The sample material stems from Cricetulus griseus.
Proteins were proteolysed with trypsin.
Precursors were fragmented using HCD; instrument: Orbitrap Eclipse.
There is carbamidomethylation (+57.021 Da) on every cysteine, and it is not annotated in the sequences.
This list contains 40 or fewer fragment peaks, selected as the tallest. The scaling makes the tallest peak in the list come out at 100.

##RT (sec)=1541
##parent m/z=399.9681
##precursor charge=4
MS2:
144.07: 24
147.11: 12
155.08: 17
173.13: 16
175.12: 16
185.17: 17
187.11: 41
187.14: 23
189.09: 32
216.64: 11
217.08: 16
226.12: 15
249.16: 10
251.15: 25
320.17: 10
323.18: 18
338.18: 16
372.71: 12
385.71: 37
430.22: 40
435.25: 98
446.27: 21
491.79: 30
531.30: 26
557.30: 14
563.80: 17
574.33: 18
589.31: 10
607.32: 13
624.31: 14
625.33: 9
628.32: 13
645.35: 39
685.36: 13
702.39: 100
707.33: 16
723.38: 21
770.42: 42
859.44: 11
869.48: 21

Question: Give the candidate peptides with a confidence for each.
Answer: LHSISSIDVNGGNRK
Confidence in the match: confident, 99%
Close rivals: none in contention

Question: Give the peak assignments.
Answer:
m/z 147.11: y1
m/z 251.15: b2
m/z 320.17: b3-H2O
m/z 323.18: y6(2+)
m/z 338.18: b3
m/z 372.71: y7(2+)
m/z 430.22: y8(2+)
m/z 531.30: y5
m/z 607.32: b6-H2O
m/z 625.33: b6
m/z 628.32: y6-NH3
m/z 645.35: y6
m/z 859.44: y8